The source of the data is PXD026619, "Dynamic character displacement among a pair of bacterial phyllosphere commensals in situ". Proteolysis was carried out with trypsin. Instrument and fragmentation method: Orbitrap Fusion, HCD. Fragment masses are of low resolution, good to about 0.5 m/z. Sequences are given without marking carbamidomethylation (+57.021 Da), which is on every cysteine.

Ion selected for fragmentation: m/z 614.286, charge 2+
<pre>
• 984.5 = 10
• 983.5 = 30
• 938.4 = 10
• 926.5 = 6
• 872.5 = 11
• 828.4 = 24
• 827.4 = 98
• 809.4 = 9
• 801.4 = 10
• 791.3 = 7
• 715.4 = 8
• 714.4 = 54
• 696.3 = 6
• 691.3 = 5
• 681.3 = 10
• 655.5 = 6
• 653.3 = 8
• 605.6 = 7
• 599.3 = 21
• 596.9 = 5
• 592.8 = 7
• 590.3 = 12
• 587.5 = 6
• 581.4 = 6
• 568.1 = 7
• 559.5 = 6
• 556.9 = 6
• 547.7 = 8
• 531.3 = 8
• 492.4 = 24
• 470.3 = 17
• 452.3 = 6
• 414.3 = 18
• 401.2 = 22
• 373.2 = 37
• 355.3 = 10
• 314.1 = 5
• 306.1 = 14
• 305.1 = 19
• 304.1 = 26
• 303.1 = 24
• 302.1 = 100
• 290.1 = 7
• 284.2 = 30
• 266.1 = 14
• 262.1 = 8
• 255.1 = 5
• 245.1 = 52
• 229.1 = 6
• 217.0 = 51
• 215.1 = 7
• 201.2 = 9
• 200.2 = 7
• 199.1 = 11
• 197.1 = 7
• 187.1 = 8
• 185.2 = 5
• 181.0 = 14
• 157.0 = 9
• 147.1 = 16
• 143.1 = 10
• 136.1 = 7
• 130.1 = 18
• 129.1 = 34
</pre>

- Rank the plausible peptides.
  DEGVLDEWHK - 0.99

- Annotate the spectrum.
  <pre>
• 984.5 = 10 [y8 iso1]
• 983.5 = 30 [y8]
• 938.4 = 10 [?]
• 926.5 = 6 [?]
• 872.5 = 11 [?]
• 828.4 = 24 [y6 iso1]
• 827.4 = 98 [y6]
• 809.4 = 9 [y6-H2O]
• 801.4 = 10 [?]
• 791.3 = 7 [?]
• 715.4 = 8 [y5 iso1]
• 714.4 = 54 [y5]
• 696.3 = 6 [y5-H2O]
• 691.3 = 5 [?]
• 681.3 = 10 [?]
• 655.5 = 6 [?]
• 653.3 = 8 [?]
• 605.6 = 7 [?]
• 599.3 = 21 [y4]
• 596.9 = 5 [?]
• 592.8 = 7 [?]
• 590.3 = 12 [?]
• 587.5 = 6 [?]
• 581.4 = 6 [y4-H2O]
• 568.1 = 7 [?]
• 559.5 = 6 [?]
• 556.9 = 6 [y9^2+]
• 547.7 = 8 [?]
• 531.3 = 8 [?]
• 492.4 = 24 [y8^2+]
• 470.3 = 17 [y3]
• 452.3 = 6 [y3-H2O]
• 414.3 = 18 [y6^2+]
• 401.2 = 22 [b4]
• 373.2 = 37 [a4]
• 355.3 = 10 [?]
• 314.1 = 5 [?]
• 306.1 = 14 [?]
• 305.1 = 19 [?]
• 304.1 = 26 [?]
• 303.1 = 24 [?]
• 302.1 = 100 [b3]
• 290.1 = 7 [?]
• 284.2 = 30 [y2]
• 266.1 = 14 [y2-H2O]
• 262.1 = 8 [?]
• 255.1 = 5 [?]
• 245.1 = 52 [b2]
• 229.1 = 6 [?]
• 217.0 = 51 [a2]
• 215.1 = 7 [?]
• 201.2 = 9 [?]
• 200.2 = 7 [?]
• 199.1 = 11 [?]
• 197.1 = 7 [?]
• 187.1 = 8 [?]
• 185.2 = 5 [?]
• 181.0 = 14 [?]
• 157.0 = 9 [?]
• 147.1 = 16 [y1]
• 143.1 = 10 [?]
• 136.1 = 7 [?]
• 130.1 = 18 [?]
• 129.1 = 34 [y1-H2O]
</pre>

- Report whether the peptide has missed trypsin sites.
  The peptide contains none.